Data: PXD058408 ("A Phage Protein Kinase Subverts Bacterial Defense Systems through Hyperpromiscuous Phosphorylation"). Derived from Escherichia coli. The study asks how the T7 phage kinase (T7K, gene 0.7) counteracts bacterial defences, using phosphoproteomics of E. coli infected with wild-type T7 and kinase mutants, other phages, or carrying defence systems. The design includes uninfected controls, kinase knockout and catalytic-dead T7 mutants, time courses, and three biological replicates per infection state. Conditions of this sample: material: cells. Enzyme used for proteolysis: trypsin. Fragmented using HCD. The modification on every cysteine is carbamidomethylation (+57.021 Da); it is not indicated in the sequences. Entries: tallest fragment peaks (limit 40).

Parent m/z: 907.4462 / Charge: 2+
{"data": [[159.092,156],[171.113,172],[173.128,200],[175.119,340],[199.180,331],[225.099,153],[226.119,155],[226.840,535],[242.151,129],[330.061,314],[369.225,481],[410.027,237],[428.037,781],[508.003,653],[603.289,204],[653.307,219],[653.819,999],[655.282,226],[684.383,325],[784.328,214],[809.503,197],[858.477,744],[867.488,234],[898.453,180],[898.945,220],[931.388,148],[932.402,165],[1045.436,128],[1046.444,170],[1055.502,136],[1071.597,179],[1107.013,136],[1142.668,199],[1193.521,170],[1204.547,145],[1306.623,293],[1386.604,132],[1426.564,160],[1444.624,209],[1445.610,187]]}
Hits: {"SEDDPQAQELAALIADK": "60%"}
Peaks accounted for:
684.38	y13++
898.45	prec-H2O++
898.95	prec-NH3++
1071.60	y10